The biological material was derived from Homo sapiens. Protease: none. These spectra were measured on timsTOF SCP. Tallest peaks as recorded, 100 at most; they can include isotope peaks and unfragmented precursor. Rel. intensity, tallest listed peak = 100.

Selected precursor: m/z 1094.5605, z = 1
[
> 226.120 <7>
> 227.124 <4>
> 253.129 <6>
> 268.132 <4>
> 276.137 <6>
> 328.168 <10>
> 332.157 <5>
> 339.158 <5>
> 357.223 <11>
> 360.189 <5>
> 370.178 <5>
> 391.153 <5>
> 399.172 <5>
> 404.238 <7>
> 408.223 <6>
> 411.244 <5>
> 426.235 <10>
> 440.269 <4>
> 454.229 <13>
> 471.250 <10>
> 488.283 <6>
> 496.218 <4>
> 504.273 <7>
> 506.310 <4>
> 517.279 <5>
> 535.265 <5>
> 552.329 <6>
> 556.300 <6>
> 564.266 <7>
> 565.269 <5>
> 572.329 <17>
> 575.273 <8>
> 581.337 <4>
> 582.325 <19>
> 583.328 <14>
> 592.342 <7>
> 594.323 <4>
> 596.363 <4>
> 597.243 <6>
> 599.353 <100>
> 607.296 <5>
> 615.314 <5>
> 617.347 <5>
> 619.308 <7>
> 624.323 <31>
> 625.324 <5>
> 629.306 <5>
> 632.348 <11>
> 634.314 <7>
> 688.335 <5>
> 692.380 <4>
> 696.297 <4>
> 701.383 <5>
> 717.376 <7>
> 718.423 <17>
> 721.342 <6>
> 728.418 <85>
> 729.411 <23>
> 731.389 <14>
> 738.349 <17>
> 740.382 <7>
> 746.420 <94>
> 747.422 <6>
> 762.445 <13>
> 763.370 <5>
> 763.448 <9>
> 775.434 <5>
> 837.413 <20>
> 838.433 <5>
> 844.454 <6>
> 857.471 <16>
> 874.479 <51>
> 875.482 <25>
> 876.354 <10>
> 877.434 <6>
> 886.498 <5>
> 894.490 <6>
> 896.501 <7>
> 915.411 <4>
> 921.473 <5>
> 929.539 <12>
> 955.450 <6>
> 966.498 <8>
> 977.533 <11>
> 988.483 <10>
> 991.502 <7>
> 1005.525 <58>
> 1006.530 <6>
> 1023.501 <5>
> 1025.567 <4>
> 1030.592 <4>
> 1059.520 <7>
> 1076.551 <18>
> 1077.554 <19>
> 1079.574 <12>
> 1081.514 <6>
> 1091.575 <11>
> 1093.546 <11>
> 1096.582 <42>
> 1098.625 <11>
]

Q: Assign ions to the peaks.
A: y4 496.218; y5 624.323; y6 738.349; y7 837.413; y8 966.498; b3 357.223; b4 471.250; b5 599.353; b6 746.420; b7 874.479; b8 1005.525; y5-NH3 607.296; y6-NH3 721.342; b4-NH3 454.229; b5-H2O 581.337; b5-NH3 582.325; b6-H2O 728.418; b6-NH3 729.411; b7-NH3 857.471; b8-NH3 988.483; a6 718.423; a8 977.533; prec-H2O 1076.551; prec-NH3 1077.554; int. FQ 276.137; int. KFQM 535.265; b5-NH3 isotope 583.328; y5 isotope 625.324; b6 isotope 747.422; b7 isotope 875.482; b8 isotope 1006.530

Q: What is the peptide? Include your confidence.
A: KEVNKFQMA
Estimated probability: 0.99

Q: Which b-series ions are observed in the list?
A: b3, b4, b5, b6, b7 and b8.

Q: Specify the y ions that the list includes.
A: y4, y5, y6, y7 and y8.